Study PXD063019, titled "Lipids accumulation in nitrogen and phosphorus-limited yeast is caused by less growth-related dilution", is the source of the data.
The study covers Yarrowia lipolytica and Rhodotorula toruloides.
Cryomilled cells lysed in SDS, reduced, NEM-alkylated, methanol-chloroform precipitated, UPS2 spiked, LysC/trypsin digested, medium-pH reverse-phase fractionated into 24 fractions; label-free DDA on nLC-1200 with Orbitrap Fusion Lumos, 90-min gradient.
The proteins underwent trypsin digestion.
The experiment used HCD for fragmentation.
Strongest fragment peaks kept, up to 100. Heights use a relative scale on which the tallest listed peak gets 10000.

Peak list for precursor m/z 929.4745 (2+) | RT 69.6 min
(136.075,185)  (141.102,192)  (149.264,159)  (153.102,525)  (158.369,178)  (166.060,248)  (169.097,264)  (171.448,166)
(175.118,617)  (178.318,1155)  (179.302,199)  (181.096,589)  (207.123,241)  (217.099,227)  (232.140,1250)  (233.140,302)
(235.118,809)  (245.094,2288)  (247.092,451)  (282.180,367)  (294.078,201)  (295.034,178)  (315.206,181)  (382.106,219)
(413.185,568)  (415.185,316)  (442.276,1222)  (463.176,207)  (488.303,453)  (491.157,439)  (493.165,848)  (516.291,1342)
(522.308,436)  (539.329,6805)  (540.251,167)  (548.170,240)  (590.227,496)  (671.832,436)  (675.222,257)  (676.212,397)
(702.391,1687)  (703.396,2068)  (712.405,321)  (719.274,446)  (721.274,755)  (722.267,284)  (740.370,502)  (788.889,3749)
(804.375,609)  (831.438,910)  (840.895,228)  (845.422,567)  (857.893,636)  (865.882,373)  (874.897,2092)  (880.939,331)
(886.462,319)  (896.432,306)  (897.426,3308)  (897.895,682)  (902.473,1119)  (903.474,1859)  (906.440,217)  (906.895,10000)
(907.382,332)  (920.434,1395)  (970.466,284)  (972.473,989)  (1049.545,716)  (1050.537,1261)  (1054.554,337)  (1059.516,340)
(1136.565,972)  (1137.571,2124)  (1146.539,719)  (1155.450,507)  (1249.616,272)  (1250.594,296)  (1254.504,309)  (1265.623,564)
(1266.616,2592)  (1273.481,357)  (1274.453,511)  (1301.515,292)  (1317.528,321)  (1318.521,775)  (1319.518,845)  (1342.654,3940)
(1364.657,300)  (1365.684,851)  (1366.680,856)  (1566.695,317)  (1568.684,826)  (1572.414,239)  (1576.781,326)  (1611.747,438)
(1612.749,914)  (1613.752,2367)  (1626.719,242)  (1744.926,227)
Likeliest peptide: PALPHPVSSPAPPSSSSSR
Reliability: near certain
Error: -2.0 ppm | Intensity explained: 18% | Source protein: BY PROTMAP: gi|472584259|gb|EMS21865.1| arylalkylamine N-acetyltransferase [Rhodosporidium toruloides NP11] gi|647394415|emb|CDR35644.1| RHTO0S01e03950g1_1 [Rhodosporidium toruloides] (FGENESH: predicted gene_10.183, A0A0K3CM13) | Organism: Rhodotorula toruloides | Specificity: one end was not made by the enzyme
Marked peaks: a2 (141.102) | b2 (169.097) | y1 (175.118) | b3 (282.180) | b5 (516.291) | y14(2+) (671.832) | b7 (712.405) | y15(2+) (740.370) | y16(2+) (788.889) | y8 (804.375) | y17(2+) (845.422) | y18(2+) (880.939) | b9 (886.462) | y10 (972.473) | b11 (1054.554) | y11 (1059.516) | y12 (1146.539) | y14 (1342.654) | y16 (1576.781)